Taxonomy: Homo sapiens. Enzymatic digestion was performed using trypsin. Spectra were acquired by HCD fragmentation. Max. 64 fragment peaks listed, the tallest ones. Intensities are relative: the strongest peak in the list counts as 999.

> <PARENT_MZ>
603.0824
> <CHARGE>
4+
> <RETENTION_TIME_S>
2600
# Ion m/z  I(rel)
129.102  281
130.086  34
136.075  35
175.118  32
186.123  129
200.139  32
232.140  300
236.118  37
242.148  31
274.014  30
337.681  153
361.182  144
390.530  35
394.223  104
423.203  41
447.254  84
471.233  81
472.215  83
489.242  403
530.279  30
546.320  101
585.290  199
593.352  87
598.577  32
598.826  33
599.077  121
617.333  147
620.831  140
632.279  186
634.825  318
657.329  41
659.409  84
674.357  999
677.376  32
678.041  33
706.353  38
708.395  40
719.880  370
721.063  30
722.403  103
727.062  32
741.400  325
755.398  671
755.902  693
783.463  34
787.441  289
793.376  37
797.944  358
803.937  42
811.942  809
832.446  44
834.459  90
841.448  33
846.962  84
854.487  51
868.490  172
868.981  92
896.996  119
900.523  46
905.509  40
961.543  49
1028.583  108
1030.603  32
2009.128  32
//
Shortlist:
  MRSQEGRPVQVIGALIGKQEGR (prob. 99%)
Modified residues: none | Molecular formula: C101H177N35O31S | Protein match: COP9 signalosome complex subunit 6 (COPS6, Q7L5N1) | Taxon: Homo sapiens | Measured neutral mass: 2408.300 Da
Fragment ions: 175.12 y1, 186.12 internal GK, 232.14 y2, 236.12 y4-H2O 2+, 242.15 internal IGA, 337.68 y6 2+, 361.18 y3, 390.53 b10 3+, 394.22 y7 2+, 423.20 b7 2+, 471.23 y4-H2O, 472.22 y4-NH3, 489.24 y4, 585.29 b10 2+, 593.35 y17 3+, 598.58 precursor-H2O 4+, 598.83 precursor-NH3 4+, 617.33 y5, 632.28 b5, 634.83 b11 2+, 657.33 y6-NH3, 674.36 y6, 719.88 b13 2+, 755.40 b14 2+, 755.90 b14 2+ iso1, 787.44 y7, 811.94 b15 2+, 868.49 b16 2+, 897.00 b17 2+, 900.52 y8, 1028.58 y10